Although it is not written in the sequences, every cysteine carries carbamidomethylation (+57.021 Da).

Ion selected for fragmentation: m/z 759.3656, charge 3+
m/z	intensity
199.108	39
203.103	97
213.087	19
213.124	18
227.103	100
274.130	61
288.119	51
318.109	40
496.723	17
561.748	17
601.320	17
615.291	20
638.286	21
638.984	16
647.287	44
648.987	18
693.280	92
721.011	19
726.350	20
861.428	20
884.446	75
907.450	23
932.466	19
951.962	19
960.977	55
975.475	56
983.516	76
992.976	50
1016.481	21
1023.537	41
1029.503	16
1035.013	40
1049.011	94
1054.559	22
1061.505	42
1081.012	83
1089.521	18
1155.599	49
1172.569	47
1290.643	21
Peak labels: 884.446 y8, 983.516 y9 +V, 1054.559 y10 +A, 1155.599 y11 +T, 992.976 y17^2, 1061.505 y18^2 +H, 496.723 b8^2, 647.287 b11^2 +ETA, 951.962 b17^2, 1016.481 b18^2 +E, 1081.012 b19^2 +E, 227.103 y2-H2O, 960.977 y17-CH4SO^2, 1029.503 y18-CH4SO^2, 274.130 b3-H2O, 638.286 b11-H2O^2
Call: GPHSM(+15.99)RYFETAVSRPGLEEP [99%]
Calculated mass: 2275.0692 Da; Share of listed intensity explained: 47%; Bond coverage: 10 of 19; Organism: Mus musculus; Precursor neutral mass: 2275.075 Da; Residues whose order the peaks leave open: G1-P2, S4-F8, S13-L17

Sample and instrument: Enzyme: none (no digestion step). These spectra were measured on Q Exactive.